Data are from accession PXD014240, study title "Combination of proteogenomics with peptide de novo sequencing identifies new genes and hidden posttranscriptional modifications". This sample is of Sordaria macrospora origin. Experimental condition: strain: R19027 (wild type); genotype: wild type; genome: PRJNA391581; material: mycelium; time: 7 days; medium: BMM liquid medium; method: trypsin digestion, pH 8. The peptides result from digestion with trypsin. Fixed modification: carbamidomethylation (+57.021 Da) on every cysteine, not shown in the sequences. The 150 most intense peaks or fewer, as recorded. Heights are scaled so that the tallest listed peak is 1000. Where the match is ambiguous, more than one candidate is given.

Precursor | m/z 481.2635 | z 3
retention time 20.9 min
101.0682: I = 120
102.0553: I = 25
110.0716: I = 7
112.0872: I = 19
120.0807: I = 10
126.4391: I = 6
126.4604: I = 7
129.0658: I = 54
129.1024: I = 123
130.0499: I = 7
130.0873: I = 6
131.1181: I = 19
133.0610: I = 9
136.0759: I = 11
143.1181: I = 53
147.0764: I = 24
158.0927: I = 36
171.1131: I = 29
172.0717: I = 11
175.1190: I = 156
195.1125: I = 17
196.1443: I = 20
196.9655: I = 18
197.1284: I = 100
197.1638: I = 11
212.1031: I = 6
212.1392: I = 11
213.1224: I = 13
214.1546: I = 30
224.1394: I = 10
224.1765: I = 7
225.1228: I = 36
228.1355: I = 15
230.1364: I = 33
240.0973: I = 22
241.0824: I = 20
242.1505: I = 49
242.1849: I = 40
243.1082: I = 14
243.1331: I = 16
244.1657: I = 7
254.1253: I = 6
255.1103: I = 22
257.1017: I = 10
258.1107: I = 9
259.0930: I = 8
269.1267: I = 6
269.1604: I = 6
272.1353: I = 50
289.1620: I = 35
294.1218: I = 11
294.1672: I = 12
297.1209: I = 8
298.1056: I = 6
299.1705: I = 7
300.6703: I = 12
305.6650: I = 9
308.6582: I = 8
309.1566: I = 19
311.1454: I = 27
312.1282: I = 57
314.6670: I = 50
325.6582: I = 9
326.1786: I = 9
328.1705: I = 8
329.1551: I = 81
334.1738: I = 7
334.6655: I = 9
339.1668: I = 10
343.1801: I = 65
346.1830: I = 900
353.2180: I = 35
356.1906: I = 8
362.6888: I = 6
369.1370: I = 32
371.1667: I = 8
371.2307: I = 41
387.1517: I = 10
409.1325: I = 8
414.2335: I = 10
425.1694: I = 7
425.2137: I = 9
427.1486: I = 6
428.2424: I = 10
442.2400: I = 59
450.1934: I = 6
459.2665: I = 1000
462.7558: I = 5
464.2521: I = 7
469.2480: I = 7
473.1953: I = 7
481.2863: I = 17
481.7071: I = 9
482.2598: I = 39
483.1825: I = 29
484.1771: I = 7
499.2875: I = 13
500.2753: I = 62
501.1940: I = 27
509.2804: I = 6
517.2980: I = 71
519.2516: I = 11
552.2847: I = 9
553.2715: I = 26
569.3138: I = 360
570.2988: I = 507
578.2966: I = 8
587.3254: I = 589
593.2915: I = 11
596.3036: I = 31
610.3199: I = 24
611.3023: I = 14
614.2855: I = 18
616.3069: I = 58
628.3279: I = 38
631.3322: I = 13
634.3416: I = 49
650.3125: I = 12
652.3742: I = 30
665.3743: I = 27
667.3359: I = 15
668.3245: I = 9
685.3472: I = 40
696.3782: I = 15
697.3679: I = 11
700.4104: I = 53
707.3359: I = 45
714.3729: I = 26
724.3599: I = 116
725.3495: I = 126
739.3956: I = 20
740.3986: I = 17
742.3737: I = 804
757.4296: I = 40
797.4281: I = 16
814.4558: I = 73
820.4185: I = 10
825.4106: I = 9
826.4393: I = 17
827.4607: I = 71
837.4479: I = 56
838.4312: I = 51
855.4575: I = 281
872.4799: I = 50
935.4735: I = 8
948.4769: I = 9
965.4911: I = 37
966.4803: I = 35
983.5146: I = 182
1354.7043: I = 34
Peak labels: y1 175.1190; y2 289.1620; y3 346.1830; y4 459.2665; y4++ 230.1364; y5 587.3254; y5++ 294.1672; y6 700.4104; y7 757.4296; y8 814.4558; b2 242.1849; b3 371.2307; b4 500.2753; b5 628.3279; b5++ 314.6670; b6 685.3472; b6++ 343.1801; b7 742.3737; b8 855.4575; b9 983.5146; b12++ 634.3416; y1-NH3 158.0927; y2-NH3 272.1353; y3-H2O 328.1705; y3-NH3 329.1551; y4-NH3 442.2400; y5-NH3 570.2988; y8-NH3 797.4281; b2-H2O 224.1765; b3-H2O 353.2180; b5-H2O 610.3199; b5-NH3 611.3023; b5-H2O++ 305.6650; b6-H2O 667.3359; b6-NH3 668.3245; b6-H2O++ 334.1738; b6-NH3++ 334.6655; b7-H2O 724.3599; b7-NH3 725.3495; b7-H2O++ 362.6888; b8-H2O 837.4479; b8-NH3 838.4312; b9-NH3 966.4803; a8 827.4607; GL-CO internal 143.1181; GL internal 171.1131; GN internal 172.0717; LQ-CO internal 214.1546; LE-H2O internal 225.1228; GGL internal 228.1355; EQ-H2O internal 240.0973; EE-H2O internal 241.0824; LQ internal 242.1505; QGG internal 243.1082; LE internal 243.1331; EQ internal 258.1107; EE internal 259.0930; GLQ internal 299.1705; QGGL internal 356.1906; EEQ internal 387.1517; imm. E 102.0553; imm. R-NH3 112.0872
Proposed sequence: KLEEQGGLQIGNR
How sure: very strong
Calculated mass: 1440.7685 Da
Precursor mass error: +0.1 ppm
Intensity explained: 75%
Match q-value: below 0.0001
Protein: MYND-type domain-containing protein (SMACR_05877, A0A8S8ZI91)
Position in protein: 118-130
Protein's organism: Sordaria macrospora
Observed mass: 1440.769 Da
Stretches of unproven order: K1-L2